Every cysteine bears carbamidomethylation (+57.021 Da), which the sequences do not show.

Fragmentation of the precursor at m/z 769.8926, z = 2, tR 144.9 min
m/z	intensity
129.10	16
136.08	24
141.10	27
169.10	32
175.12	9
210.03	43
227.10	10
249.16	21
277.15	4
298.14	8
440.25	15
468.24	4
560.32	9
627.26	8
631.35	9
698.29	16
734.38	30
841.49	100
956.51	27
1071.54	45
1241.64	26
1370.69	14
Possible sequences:
#1 APEGLDDPLASVAQR: 50%
#2 APEGIDDPLASVAQR: 50%
Fragment assignments (first sequence):
mz,ion
175.12,y1+
560.32,y5+
631.35,y6+
841.49,y8+
956.51,y9+
1071.54,y10+
1241.64,y12+
1370.69,y13+
734.38,y14++
169.10,b2+
298.14,b3+
468.24,b5+
698.29,b7+
141.10,a2+
440.25,a5+
227.10,int PE
627.26,int PEGLDD

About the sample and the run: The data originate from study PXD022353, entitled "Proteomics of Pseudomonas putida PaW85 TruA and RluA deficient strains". The sample derives from Pseudomonas putida KT2440. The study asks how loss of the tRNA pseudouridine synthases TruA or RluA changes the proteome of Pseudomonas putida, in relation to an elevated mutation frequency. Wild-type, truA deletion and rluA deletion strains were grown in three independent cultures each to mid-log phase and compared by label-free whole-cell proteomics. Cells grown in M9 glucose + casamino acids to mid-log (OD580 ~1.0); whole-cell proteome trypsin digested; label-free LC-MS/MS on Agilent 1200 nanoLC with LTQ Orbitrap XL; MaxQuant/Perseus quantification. Sample conditions: strain: PaW85 (KT2440 isogenic); material: whole cells; genotype: rluA deletion; medium: M9 glucose + casamino acids; time: mid-log phase. For digestion, trypsin was used. What were the spectra measured on? LTQ Orbitrap XL.